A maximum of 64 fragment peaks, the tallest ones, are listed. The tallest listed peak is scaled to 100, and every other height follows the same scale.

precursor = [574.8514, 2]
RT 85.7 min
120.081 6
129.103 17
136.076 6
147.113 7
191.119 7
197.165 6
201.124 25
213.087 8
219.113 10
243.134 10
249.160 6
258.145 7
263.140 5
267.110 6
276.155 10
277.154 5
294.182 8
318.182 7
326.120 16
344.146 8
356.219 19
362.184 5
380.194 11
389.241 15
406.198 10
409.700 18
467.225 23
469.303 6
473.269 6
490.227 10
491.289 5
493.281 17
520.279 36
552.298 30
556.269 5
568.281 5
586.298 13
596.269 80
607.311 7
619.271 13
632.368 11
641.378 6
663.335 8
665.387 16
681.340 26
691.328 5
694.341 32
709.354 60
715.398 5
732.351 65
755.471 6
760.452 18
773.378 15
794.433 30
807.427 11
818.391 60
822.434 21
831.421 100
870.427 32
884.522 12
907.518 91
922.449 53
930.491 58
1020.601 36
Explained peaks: 147.113 [y1]; 276.155 [y2]; 389.241 [y3]; 552.298 [y4]; 665.387 [y5]; 794.433 [y6]; 907.518 [y7]; 1020.601 [y8]; 760.452 [b6]; 129.103 [y1-H2O]; 258.145 [y2-H2O]; 493.281 [b8-NH3++]; 356.219 [int. ILE]; 406.198 [int. EIY]; 469.303 [int. ILEI]; 136.076 [immonium Y]
Best candidate: KILEIYIEK
How sure: 99%
Modified residues: none
Elemental formula: C55H93N11O15
Protein match: DnaJ domain-containing protein (BN1205_095340, A0A125YKU7)
Organism: Toxoplasma gondii
Further peaks fit a co-eluting peptide: DIDISSPEFK/2 at m/z 575.79, with 294.182 [y2]; 344.146 [b3]; 520.279 [y4]; 607.311 [y5]; 694.341 [y6]; 807.427 [y7]; 922.449 [y8]

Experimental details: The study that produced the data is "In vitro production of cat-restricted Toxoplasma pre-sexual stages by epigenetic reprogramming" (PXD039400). Species in the dataset: Homo sapiens and Toxoplasma gondii RH. Sample details: strain: RH AP2XII-1 mAID / AP2XI-2 mAID; material: infected human foreskin fibroblast cells; genotype: AP2XII-1 and AP2XI-2 conditional double knockdown (auxin-inducible degron); treatment: indole-3-acetic acid (AP2 depletion); time: 48 h; medium: DMEM with 10% fetal bovine serum. Proteolytic enzyme: trypsin. MS/MS acquired on Q Exactive HF.